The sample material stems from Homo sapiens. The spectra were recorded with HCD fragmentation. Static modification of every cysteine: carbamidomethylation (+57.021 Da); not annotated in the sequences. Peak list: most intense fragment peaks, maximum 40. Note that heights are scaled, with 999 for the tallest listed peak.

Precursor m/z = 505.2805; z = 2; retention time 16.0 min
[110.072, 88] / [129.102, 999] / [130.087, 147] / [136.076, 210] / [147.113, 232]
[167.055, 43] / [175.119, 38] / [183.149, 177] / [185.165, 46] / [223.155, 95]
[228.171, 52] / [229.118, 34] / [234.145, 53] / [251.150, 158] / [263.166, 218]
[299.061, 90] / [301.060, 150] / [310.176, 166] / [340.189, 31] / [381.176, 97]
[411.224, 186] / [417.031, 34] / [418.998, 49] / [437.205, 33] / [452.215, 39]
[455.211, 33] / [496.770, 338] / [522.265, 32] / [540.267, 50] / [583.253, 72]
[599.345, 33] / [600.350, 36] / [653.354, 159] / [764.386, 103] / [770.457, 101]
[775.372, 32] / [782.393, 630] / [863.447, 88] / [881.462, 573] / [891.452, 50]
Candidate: KVELETYK
Confidence in the match: confident, 99%
Other possibilities: n/a
PTMs: none; Calculated mass: 1008.5492 Da; Error: -2.7 ppm; Bond coverage: 7 of 7; Protein: RUN and FYVE domain-containing protein 1 (RUFY1, Q96T51); Residues: 383-390; Species: Homo sapiens; Neutral mass: 1008.546 Da; Residues whose order the peaks leave open: none
Peak annotations:
129.102,y1-H2O
130.087,y1-NH3
136.076,imm Y
147.113,y1
228.171,b2
229.118,int. VE
310.176,y2
340.189,b3-NH3
411.224,y3
496.770,prec-NH3(2+)
540.267,y4
599.345,b5
653.354,y5
764.386,y6-H2O
782.393,y6
863.447,b7
881.462,y7